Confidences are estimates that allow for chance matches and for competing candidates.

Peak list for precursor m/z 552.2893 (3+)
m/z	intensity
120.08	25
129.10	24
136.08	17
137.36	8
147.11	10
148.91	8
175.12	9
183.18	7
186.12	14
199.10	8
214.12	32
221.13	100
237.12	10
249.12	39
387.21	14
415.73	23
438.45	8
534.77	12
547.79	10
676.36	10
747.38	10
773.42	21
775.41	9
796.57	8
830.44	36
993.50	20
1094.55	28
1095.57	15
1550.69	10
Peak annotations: a2 (221.13) | b2 (249.12) | y8 (830.44) | VN internal (214.12) | y10 (1094.55) | Imm-F (120.08) | y1-H2O (129.10) | y8^2+ (415.73) | y7 (773.42) | y9 (993.50) | Imm-Y (136.08) | VN-CO internal (186.12) | y7^2+ (387.21) | y10^2+ (547.79) | y1 (147.11)
Assignment: TFVNVTYGPNASTRK [probable, 90%]
Mods: none | Molecular formula: C73H115N21O23 | Monoisotopic mass: 1653.8475 Da | Share of listed intensity explained: 76% | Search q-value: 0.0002 | Organism: Aspergillus brasiliensis | Order taken from the database: T1-F2, V3-V5, P9-R14

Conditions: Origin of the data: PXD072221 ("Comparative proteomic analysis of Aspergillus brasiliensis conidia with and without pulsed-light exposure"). Species sampled: Aspergillus brasiliensis CBS 101740. Shotgun proteomics compared Aspergillus brasiliensis conidia exposed to a high-fluence pulsed-light treatment (xenon lamp) with untreated conidia, to assess molecular alterations such as oxidative damage. Four biological replicates per condition, label-free. The sample: strain: CBS 101740; material: conidia; treatment: untreated control; dose: 0 J/cm2. The digesting enzyme was trypsin. What were the spectra measured on? Q Exactive HF.